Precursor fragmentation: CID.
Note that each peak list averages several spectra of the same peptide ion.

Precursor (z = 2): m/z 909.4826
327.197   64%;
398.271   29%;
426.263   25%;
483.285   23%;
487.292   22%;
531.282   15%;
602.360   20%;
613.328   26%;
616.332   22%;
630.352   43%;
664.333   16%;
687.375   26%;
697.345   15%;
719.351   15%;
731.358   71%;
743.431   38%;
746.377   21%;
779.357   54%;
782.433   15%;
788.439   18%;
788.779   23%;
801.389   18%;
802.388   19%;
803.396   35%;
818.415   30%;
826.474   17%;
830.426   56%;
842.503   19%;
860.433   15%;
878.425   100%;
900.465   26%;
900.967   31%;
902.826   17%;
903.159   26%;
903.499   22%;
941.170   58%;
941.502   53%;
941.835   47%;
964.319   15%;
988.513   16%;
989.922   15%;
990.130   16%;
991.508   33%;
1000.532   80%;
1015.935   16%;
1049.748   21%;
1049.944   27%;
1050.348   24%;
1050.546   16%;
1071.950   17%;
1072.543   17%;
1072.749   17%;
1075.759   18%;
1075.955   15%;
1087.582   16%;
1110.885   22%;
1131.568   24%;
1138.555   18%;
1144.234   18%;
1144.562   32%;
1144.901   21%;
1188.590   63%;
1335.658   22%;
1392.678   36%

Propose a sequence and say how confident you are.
{"VLNVGFGMGLVDEAIQR": "almost certain, 99%"}

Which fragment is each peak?
327.197 b3
398.271 a4
426.263 b4
483.285 b5
487.292 y4
602.360 a6
613.328 b6-NH3
616.332 y5
630.352 b6
687.375 b7
731.358 y6
746.377 y14 2+
801.389 b8-NH3
803.396 y15 2+
818.415 b8
830.426 y7
900.465 precursor-H2O 2+
900.967 precursor-NH3 2+
988.513 b10
1000.532 y9
1087.582 b11
1131.568 y10
1188.590 y11
1335.658 y12
1392.678 y13

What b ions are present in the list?
b3, b4, b5, b6, b7, b8, b10 and b11.

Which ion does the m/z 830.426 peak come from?
It is y7 at m/z 830.426: the last 7 residues (VDEAIQR), charge 1+.

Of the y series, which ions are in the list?
y4, y5, y6, y7, y9, y10, y11, y12, y13, y14 and y15.